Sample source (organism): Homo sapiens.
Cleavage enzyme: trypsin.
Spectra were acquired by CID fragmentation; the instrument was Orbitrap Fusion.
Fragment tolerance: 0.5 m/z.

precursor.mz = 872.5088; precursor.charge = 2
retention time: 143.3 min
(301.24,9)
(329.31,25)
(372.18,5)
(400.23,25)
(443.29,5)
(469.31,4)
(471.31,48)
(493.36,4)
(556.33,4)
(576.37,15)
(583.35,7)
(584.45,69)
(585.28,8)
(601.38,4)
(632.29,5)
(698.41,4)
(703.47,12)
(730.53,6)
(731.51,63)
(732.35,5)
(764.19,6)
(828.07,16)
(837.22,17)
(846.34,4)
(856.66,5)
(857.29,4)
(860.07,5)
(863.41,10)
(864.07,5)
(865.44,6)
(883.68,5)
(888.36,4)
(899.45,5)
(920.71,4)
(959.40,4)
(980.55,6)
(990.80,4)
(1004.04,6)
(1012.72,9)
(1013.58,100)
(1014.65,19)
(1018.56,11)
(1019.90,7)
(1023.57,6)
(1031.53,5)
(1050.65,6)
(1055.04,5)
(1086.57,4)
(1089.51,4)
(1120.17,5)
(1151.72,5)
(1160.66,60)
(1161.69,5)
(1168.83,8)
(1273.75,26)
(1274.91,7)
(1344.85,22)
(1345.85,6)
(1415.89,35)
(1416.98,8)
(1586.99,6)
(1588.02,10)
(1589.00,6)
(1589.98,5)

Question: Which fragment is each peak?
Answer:
576.37: y6
1013.58: y10
1160.66: y11
1273.75: y12
1344.85: y13
1415.89: y14
329.31: b1
400.23: b2
471.31: b3
584.45: b4
731.51: b5
1012.72: b8
1168.83: b9
828.07: b14^2+
1151.72: b9-NH3
301.24: a1
443.29: a3
703.47: a5
863.41: parent-H2O^2+
585.28: b4 isotope
1014.65: y10 isotope
1161.69: y11 isotope
1274.91: y12 isotope
1345.85: y13 isotope
1416.98: y14 isotope

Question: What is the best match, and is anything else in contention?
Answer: (+229.16)-VAALFPALRPGGFQA
Certainty: 99%

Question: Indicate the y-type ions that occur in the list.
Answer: y6, y10, y11, y12, y13 and y14.